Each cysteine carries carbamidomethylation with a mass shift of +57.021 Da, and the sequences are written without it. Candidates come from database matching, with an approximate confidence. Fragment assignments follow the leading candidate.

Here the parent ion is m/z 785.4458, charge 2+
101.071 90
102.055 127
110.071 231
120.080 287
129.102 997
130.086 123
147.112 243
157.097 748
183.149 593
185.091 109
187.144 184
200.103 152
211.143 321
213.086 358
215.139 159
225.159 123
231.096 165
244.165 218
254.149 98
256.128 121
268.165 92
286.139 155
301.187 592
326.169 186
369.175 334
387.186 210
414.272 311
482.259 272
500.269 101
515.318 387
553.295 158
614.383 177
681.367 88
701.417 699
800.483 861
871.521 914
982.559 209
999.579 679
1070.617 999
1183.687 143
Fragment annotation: nothing assigned
Best hit: unassigned
Neutral mass: 1568.877 Da

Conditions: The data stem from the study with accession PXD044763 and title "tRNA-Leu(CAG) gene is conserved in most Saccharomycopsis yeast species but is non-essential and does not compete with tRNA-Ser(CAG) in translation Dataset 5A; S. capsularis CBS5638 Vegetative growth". Derived from Saccharomycopsis capsularis. Sample details: strain: CBS5638; material: cells; time: 3 days (vegetative growth); medium: YPD agar. Proteins were digested with trypsin. The experiment used Q Exactive as its mass spectrometer. The peak lists were processed by MaxQuant, which moves fragments of known charge to their 1+ m/z.